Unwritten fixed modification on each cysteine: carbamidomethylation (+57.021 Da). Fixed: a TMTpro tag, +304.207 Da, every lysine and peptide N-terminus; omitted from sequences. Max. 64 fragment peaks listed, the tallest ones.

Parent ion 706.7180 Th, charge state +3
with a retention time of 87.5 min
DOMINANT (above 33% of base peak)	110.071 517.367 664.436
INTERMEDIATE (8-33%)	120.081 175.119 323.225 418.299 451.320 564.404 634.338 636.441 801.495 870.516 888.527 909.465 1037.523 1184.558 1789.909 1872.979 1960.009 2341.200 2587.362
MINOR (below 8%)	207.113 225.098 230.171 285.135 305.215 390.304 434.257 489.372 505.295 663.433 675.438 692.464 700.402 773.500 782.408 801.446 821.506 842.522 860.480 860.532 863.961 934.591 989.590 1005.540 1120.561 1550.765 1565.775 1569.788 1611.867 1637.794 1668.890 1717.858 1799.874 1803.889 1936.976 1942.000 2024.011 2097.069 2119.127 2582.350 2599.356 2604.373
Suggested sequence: EAEFQQM(+15.99)LEQLK (0.99)
PTMs: oxidation on M7
Precursor mass error: -0.1 ppm
Matched intensity: 22%
Cleavages seen: 10 of 11
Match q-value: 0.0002
Residues whose order the peaks leave open: F4-Q5
Assignments: 451.32: y1; 564.40: y2; 692.46: y3; 821.51: y4; 934.59: y5; 434.26: b1; 505.30: b2; 634.34: b3; 909.47: b5; 1037.52: b6; 1184.56: b7; 675.44: y3-NH3; 1120.56: b7-CH4SO; 120.08: immonium F; 305.22: whole tag

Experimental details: The sample analysed here came from Rattus norvegicus. The sample: material: hippocampus; time: young adult (8 weeks old at start); tmt mix: ethanol gavage and water gavage rats; fraction: 3. Proteins were cut into peptides with trypsin. Recorded on Q Exactive HF.